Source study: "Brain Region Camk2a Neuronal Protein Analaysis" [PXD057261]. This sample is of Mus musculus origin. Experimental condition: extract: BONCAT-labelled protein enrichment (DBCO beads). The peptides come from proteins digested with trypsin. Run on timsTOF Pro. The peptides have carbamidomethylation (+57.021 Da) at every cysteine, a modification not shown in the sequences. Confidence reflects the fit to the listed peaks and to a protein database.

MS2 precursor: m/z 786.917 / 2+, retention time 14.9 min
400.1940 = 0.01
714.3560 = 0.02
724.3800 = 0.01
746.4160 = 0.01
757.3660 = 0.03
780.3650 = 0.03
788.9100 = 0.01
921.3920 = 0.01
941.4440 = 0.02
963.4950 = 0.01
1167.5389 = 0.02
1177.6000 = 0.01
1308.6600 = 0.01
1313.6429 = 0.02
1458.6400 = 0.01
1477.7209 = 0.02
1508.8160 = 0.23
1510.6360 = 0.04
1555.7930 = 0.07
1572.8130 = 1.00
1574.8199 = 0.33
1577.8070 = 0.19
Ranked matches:
1) NREPLM[+15.9949]PSPQFIK: 0.90
Mods: oxidation on M6
Chemical formula: C70H113N19O20S
Theoretical neutral mass: 1571.8130 Da
Matched intensity: 52%
Bond coverage: 5 of 12
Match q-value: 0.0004
Observed mass: 1571.819 Da
Stretches of unproven order: N1-E3, P4-L5, P7-S8, P9-F11, I12-K13
Fragment assignments: b3 = 400.1940 | b6 = 757.3660 | b8 = 941.4440 | y8 = 963.4950 | b11 = 1313.6429 | precursor = 1572.8130